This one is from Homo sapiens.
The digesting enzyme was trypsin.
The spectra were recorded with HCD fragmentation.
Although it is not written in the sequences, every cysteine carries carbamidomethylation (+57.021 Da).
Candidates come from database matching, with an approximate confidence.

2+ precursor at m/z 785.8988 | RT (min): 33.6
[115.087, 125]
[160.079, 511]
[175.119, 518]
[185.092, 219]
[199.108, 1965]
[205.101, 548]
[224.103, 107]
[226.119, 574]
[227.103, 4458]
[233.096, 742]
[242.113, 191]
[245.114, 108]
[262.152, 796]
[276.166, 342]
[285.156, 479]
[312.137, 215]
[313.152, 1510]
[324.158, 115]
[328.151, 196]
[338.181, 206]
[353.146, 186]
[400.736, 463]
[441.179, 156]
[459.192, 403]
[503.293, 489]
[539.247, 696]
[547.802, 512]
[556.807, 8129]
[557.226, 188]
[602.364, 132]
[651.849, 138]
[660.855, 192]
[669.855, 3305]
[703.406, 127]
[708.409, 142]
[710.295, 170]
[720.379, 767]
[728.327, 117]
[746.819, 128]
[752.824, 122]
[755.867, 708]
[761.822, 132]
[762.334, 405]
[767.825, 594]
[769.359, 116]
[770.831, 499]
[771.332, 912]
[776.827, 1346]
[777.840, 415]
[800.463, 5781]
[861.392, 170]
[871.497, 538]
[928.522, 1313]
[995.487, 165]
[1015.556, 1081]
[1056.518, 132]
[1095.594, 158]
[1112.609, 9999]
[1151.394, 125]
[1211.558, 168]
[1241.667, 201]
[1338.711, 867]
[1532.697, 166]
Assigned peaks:
| m/z | ion |
|---|---|
| 175.119 | y1 |
| 276.166 | y2 |
| 503.293 | y4 |
| 602.364 | y5 |
| 703.406 | y6 |
| 800.463 | y7 |
| 400.736 | y7^2+ |
| 871.497 | y8 |
| 928.522 | y9 |
| 1015.556 | y10 |
| 1112.609 | y11 |
| 556.807 | y11^2+ |
| 1338.711 | y13 |
| 669.855 | y13^2+ |
| 720.379 | y14^2+ |
| 233.096 | b2 |
| 459.192 | b4 |
| 771.332 | b8 |
| 547.802 | y11-18^2+ |
| 660.855 | y13-18^2+ |
| 312.137 | b3-18 |
| 441.179 | b4-18 |
| 205.101 | a2 |
| 185.092 | PS internal |
| 199.108 | TP internal |
| 224.103 | PSG-18 internal |
| 226.119 | GAP internal |
| 227.103 | PQ(deam) internal |
| 242.113 | PSG internal |
| 313.152 | PSGA internal |
| 324.158 | PQ(deam)P internal |
| 328.151 | TPQ(deam) internal |
| 539.247 | PQ(deam)PSGA internal |
Leading candidate: MTPQ(deam)PSGAPTVQVTR [very strong]
Modified residues: deamidation on Q4
Theoretical neutral mass: 1569.7821 Da
Precursor mass error: +0.6 ppm
Share of listed intensity explained: 84%
Bond coverage: 12 of 14
Taxon: Homo sapiens